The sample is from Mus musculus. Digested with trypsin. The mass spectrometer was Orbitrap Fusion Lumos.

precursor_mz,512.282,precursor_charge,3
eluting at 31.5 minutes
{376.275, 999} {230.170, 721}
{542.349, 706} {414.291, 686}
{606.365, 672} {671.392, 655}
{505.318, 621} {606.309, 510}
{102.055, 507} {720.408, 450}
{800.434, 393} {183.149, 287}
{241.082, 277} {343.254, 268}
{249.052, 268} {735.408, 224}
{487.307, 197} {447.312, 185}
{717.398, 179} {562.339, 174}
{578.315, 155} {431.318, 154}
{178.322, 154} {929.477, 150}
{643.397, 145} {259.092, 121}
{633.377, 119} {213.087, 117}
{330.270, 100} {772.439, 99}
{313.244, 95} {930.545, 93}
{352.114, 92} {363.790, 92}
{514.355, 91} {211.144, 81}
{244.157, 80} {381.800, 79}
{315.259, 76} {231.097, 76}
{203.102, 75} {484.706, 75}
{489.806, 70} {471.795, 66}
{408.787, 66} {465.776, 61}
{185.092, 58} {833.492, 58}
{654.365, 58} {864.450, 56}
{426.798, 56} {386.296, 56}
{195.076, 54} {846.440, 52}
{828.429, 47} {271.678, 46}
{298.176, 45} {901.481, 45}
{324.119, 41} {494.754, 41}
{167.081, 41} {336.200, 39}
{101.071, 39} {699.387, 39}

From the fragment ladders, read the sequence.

Charge 3+ and m/z 512.282 put the neutral mass of the precursor at 1533.824 Da.

Reading from the C-terminal end, the y series starts at water plus a proton (19.018):
y1 376.275: +357.257 = K(+229.16)
y2 505.318: +129.043 = E
y3 606.365: +101.047 = T
y4 735.408: +129.043 = E
y5 864.450: +129.042 = E
From the last y ion to the intact peptide (MH+): 670.38 = residues not identified by this step

The b series goes from the N-terminus, and its starting value is a proton (1.007):
b1 343.254: +342.247 = L/I with the terminal +229.16
b2 414.291: +71.037 = A
b3 542.349: +128.058 = Q
b4 671.392: +129.043 = E
b5 800.434: +129.042 = E
b6 929.477: +129.043 = E
Interval from the last b ion to the full peptide (MH+ less H2O): 587.34 = residues not identified by this step

(+229.16)-LAQEEETEK(+229.16), calculated mass 1533.829 Da, is the peptide that was matched. Note that the steps do not separate L from I.

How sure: 0.99
Ion assignments: 101.071 imm(Q) | 102.055 imm(E) | 203.102 ET-CO internal | 213.087 ET-H2O internal | 230.170 tag ion | 231.097 ET internal | 241.082 EE-H2O internal | 244.157 y2-H2O++ | 259.092 EE internal | 315.259 a1+ | 343.254 b1+ | 376.275 y1+ | 386.296 a2+ | 414.291 b2+ | 487.307 y2-H2O+ | 505.318 y2+ | 514.355 a3+ | 542.349 b3+ | 606.365 y3+ | 643.397 a4+ | 654.365 b4-NH3+ | 671.392 b4+ | 717.398 y4-H2O+ | 735.408 y4+ | 772.439 a5+ | 800.434 b5+ | 846.440 y5-H2O+ | 864.450 y5+ | 901.481 a6+ | 929.477 b6+